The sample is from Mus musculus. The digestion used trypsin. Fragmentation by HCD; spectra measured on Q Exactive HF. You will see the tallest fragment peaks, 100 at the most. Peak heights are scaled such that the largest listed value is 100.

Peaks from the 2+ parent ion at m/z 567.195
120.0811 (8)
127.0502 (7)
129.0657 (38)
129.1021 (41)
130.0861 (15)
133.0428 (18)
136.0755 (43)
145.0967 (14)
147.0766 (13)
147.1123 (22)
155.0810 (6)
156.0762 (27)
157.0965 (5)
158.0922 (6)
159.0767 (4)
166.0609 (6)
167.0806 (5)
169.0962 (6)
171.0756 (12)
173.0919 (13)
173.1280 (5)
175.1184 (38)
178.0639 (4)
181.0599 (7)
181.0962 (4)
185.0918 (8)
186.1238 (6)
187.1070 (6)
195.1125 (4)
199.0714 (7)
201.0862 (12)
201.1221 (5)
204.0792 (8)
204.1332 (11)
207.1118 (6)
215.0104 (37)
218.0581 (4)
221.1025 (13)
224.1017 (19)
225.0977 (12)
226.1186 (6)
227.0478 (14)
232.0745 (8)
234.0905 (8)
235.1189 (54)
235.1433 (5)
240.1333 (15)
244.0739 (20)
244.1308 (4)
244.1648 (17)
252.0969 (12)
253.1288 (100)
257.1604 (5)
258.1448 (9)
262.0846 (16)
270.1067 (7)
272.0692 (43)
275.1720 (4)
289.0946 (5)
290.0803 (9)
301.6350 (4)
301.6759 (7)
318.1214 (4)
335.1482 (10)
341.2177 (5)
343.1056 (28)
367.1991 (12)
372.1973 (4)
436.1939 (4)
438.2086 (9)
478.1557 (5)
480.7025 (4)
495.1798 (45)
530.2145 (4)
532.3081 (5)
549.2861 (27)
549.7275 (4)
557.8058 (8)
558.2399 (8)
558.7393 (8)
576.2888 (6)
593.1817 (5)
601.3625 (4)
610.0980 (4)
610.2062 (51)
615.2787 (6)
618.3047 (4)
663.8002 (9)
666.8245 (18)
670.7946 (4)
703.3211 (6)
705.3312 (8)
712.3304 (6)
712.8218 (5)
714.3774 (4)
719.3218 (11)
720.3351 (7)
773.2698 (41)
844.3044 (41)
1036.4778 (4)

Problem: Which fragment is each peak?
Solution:
133.0428 → imm C(cam)
136.0755 → imm Y
158.0922 → y1-NH3
175.1184 → y1
262.0846 → a2
272.0692 → b2-H2O
290.0803 → b2
318.1214 → y2-NH3
335.1482 → y2
343.1056 → b3-H2O
478.1557 → y3-NH3
495.1798 → y3
593.1817 → y4-NH3
610.2062 → y4
773.2698 → y5
844.3044 → y6

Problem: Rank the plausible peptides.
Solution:
1. EC[+57.0215]AYDC[+57.0215]C[+57.0215]R	99%

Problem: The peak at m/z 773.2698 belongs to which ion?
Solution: m/z 773.2698 is due to y5, that is, the last 5 residues (YDCCR), charge 1+.